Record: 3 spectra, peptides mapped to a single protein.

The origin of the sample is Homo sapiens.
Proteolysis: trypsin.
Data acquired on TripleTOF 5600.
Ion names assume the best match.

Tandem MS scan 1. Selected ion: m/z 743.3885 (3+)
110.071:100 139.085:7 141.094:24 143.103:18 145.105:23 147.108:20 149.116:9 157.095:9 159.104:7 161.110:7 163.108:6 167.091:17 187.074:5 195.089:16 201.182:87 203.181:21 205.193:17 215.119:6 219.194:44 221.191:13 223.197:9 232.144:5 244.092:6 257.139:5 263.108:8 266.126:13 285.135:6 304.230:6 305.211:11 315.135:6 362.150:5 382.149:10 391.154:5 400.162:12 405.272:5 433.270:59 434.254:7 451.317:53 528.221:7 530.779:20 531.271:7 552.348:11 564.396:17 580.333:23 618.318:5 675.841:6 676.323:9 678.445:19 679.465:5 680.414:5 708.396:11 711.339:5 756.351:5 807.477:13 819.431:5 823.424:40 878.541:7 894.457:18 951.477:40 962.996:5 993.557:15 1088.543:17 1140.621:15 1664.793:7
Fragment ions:
| m/z | ion |
|---|---|
| 451.317 | y1 |
| 564.396 | y2 |
| 678.445 | y3 |
| 807.477 | y4 |
| 878.541 | y5 |
| 993.557 | y6 |
| 1140.621 | y7 |
| 433.270 | b1 |
| 580.333 | b2 |
| 708.396 | b3 |
| 823.424 | b4 |
| 894.457 | b5 |
| 951.477 | b6 |
| 1088.543 | b7 |
| 618.318 | b8++ |
| 711.339 | b10++ |
| 405.272 | a1 |
| 552.348 | a2 |
| 680.414 | a3 |
| 244.092 | internal QD |
| 257.139 | internal HF-CO |
| 266.126 | internal AGH |
| 285.135 | internal HF |
| 400.162 | internal HFD |
| 110.071 | imm(H) |
| 305.211 | tag ion |
Hits:
* (itraq8)-QFQDAGHFDAENIK(itraq8) - 99%

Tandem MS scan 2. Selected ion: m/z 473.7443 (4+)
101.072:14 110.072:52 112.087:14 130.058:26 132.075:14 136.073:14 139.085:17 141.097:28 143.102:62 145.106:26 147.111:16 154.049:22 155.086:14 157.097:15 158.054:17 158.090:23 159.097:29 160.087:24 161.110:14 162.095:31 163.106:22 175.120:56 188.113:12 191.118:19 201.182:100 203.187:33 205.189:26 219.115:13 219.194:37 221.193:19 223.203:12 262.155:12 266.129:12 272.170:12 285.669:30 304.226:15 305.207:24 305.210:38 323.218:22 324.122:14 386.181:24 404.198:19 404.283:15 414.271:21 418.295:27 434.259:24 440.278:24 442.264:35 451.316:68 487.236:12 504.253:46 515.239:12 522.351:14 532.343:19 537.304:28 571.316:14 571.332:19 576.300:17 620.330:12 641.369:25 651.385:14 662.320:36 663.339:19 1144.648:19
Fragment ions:
| m/z | ion |
|---|---|
| 175.120 | y1 |
| 262.155 | y2 |
| 504.253 | y4 |
| 662.320 | y6 |
| 442.264 | b1 |
| 285.669 | b2++ |
| 641.369 | b3 |
| 158.090 | y1-NH3 |
| 414.271 | a1 |
| 101.072 | imm(Q) |
| 110.072 | imm(H) |
| 112.087 | imm(R-NH3) |
| 305.210 | tag ion |
Hits:
* (itraq8)-HQAFEAELSANQSR - 99%

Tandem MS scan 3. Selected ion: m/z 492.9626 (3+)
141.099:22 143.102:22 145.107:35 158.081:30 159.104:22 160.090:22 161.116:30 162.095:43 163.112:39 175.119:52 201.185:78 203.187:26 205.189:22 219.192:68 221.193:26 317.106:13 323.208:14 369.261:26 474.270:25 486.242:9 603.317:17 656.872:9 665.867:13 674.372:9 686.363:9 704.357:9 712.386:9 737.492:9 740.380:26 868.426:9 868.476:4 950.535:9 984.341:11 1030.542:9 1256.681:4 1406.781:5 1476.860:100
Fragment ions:
| m/z | ion |
|---|---|
| 175.119 | y1 |
| 474.270 | y4 |
| 603.317 | y5 |
| 740.380 | y6 |
| 369.261 | b1++ |
Hits:
* (itraq8)-K(itraq8)HEGLER - 98%

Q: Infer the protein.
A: Spectrin alpha chain, non-erythrocytic 1 (SPTAN1, Q13813).